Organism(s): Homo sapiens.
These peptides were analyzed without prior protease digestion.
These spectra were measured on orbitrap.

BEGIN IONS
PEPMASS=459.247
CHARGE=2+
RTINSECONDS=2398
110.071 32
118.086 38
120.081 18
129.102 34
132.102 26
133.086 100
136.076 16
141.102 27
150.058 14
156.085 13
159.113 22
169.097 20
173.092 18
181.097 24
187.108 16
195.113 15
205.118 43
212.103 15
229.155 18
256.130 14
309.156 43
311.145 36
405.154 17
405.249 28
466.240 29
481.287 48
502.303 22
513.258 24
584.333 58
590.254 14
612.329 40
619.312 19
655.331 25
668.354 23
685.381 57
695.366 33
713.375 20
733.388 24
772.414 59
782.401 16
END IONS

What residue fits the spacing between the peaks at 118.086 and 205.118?
It works out to 87.032, which fits serine (S) (residue mass 87.032).

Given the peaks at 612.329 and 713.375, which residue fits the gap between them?
The spacing comes out at 101.046. That corresponds to threonine (T), residue mass 101.048.

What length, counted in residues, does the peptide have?
Residues: 9.

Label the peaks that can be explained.
118.086 y1+ +V; 205.118 y2+ +S; 481.287 b5+; 612.329 b6+ +M; 713.375 b7+ +T; 187.108 y2-H2O+; 695.366 b7-H2O+; 782.401 b8-H2O+; 584.333 a6+; 685.381 a7+

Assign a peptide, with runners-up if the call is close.
1. RPGLGMTSV (confidence 0.99)